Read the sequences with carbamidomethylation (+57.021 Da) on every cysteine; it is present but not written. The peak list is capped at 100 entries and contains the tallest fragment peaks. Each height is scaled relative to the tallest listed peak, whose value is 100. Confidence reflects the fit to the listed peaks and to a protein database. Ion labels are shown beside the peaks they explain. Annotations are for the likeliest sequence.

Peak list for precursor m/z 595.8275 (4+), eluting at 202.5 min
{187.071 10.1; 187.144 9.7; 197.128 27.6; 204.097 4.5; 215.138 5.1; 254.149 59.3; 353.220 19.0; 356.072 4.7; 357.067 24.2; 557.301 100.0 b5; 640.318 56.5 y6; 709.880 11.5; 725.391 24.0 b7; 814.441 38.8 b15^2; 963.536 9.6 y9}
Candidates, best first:
  RTGLEPAQINLHSPLLGGFFGR: 0.60
Precursor neutral mass: 2379.281 Da

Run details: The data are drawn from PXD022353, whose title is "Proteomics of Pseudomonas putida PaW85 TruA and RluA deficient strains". The sample originates from Pseudomonas putida KT2440. Sample conditions: strain: PaW85 (KT2440 isogenic); material: whole cells; genotype: truA deletion; medium: M9 glucose + casamino acids; time: mid-log phase. Enzyme used for proteolysis: trypsin. Spectra from LTQ Orbitrap XL.